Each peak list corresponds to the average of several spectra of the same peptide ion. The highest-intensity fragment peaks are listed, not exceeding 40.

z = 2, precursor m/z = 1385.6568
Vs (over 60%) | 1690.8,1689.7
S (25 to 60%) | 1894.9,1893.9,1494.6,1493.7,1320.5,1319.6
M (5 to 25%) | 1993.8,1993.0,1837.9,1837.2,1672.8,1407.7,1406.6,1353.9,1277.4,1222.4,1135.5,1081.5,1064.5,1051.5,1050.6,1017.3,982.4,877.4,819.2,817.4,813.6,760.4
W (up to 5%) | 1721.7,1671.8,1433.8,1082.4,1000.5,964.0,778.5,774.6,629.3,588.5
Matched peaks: 588.5: y5, 774.6: y7 +SV, 1050.6: y9 +FE, 1222.4: y11 +GD, 1319.6: y12 +P, 1406.6: y13 +S, 1493.7: y14 +S, 1689.7: y16 +PV, 1893.9: y18 +GF, 1993.0: y19 +V, 778.5: b7, 877.4: b8 +V, 1081.5: b10 +GF, 1277.4: b12 +PV, 1671.8: y16-H2O, 1672.8: y16-NH3, 760.4: b7-H2O, 1064.5: b10-NH3, 1433.8: b14-H2O, 1051.5: y9 13C, 1082.4: b10 13C, 1320.5: y12 13C, 1690.8: y16 13C, 1894.9: y18 13C, 1993.8: y19 13C
Best match: M[Oxidation]GVDVMEVGFPVSSPGDFESVQTIAR
Posterior probability: 0.55
Also possible: MGVDVM[Oxidation]EVGFPVSSPGDFESVQTIAR - 0.35
Species: Escherichia coli

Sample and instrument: Organism of origin: Escherichia coli. Precursors were fragmented using CID. Fragments were measured at unit resolution, so match them within 0.5 m/z.